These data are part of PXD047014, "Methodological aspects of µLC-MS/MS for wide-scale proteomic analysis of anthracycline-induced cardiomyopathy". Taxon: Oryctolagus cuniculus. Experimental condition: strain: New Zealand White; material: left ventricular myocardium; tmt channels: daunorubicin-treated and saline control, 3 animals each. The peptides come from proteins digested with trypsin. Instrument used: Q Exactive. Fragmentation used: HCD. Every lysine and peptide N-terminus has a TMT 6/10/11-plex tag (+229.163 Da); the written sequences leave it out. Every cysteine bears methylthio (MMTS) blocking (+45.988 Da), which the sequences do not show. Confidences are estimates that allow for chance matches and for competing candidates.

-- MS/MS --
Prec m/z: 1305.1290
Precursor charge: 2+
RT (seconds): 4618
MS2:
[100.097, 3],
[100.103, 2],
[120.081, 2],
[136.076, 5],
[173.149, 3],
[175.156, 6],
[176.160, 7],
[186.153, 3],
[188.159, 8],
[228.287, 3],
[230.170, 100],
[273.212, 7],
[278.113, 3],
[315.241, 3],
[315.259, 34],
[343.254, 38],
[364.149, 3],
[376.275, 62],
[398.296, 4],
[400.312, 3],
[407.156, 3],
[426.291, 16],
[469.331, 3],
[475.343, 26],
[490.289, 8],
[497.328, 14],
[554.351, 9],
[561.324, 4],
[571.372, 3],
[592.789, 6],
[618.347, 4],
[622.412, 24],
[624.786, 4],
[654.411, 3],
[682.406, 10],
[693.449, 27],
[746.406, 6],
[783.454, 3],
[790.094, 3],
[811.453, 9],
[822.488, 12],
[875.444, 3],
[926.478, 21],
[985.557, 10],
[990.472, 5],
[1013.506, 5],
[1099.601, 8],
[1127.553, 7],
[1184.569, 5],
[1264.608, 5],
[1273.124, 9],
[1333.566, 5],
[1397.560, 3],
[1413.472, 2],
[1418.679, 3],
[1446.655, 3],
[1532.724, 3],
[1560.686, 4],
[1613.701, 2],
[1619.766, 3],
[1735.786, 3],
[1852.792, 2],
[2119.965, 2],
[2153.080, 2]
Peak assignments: y1 +K (376.275); y2 +V (475.343); y3 +F (622.412); y4 +A (693.449); y5 +E (822.488); y6 +Y (985.557); y7 +N (1099.601); y10 +GCI (1418.679); y11 +N (1532.724); y12 +S (1619.766); y17 (2119.965); b1 +L (343.254); b2 +M[+15.9949] (490.289); b3 +A (561.324); b4 +G (618.347); b5 +Q (746.406); b6 +E (875.444); b7 +D (990.472); b11 (1397.560); b2-CH4SO (426.291); b3-CH4SO (497.328); b4-CH4SO (554.351); b5-CH4SO (682.406); b6-CH4SO (811.453); b7-CH4SO (926.478); b8-CH4SO (1013.506); b9-CH4SO (1127.553); b10-CH4SO (1184.569); b11-CH4SO (1333.566); b12-CH4SO (1446.655); b13-CH4SO (1560.686); b15-CH4SO (1852.792); a1 (315.259); precursor-CH4SO²⁺ (1273.124); internal-NY (278.113); internal-YEA (364.149); internal-NYE (407.156); Imm-F (120.081); Imm-Y (136.076); cleaved tag (230.170)
Ranking:
  LM[+15.9949]AGQEDSNGCINYEAFVK (99%)
Chemical formula: C106[13C]8H179N25[15N]2O36S3
Mass error: +2.2 ppm
Intensity explained: 85%
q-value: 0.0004
Residues the ladder does not order: G10-C11